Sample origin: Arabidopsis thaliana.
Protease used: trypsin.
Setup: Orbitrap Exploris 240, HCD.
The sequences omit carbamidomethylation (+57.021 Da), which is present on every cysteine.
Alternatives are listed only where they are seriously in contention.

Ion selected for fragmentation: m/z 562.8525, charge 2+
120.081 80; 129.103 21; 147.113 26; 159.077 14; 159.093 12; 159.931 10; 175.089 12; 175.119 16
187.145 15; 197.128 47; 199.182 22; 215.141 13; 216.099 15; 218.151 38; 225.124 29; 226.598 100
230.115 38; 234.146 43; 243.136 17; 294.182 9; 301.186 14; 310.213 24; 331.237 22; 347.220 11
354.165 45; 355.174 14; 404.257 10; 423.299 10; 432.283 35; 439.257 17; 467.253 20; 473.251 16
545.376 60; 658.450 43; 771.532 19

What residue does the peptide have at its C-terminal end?
K, lysine.

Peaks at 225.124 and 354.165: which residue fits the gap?
Here the gap is 129.041, a match for glutamate (E) with its residue mass of 129.043.

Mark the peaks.
| m/z | ion |
|---|---|
| 129.103 | y1-18 |
| 147.113 | y1 |
| 187.145 | internal LT-28 |
| 197.128 | a2 |
| 215.141 | internal LT |
| 218.151 | y2 |
| 225.124 | b2 |
| 243.136 | internal LE |
| 331.237 | y3 |
| 354.165 | b3 |
| 432.283 | y4 |
| 439.257 | a4 |
| 467.253 | b4 |
| 545.376 | y5 |
| 658.450 | y6 |
| 771.532 | y7 |

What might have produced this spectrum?
[-17.0265]-QLELILTIAK [almost certain, 99%]

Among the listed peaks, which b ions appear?
b2, b3 and b4.